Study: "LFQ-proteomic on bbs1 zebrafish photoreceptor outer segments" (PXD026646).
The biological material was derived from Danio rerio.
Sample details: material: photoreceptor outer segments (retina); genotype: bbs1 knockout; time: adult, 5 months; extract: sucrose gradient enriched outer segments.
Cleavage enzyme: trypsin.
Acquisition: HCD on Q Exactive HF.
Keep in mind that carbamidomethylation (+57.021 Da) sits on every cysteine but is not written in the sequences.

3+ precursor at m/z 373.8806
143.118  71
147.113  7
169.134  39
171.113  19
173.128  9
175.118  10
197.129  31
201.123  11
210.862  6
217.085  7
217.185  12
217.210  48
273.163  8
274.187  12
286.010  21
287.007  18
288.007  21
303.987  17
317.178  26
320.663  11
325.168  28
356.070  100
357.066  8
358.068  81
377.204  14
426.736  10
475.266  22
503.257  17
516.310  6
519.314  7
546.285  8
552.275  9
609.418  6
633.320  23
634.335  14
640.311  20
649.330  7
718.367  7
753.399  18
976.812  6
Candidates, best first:
- AVPVLHGQGNK (firm, 99%)
Mods: none; Monoisotopic mass: 1118.6196 Da; Precursor error: +0.3 ppm; Explained intensity: 29%; Bonds covered: 6 of 10; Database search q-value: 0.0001; Protein: Aryl-hydrocarbon-interacting protein-like 1 (aipl1, E7F4I7); Observed mass: 1118.620 Da
Labelled peaks: {"a2": 143.118, "y1": 147.113, "b2": 171.113, "y9+++": 317.178, "y6++": 320.663, "y7++": 377.204, "y8++": 426.736, "y9++": 475.266, "y5": 503.257, "y6": 640.311, "y7": 753.399}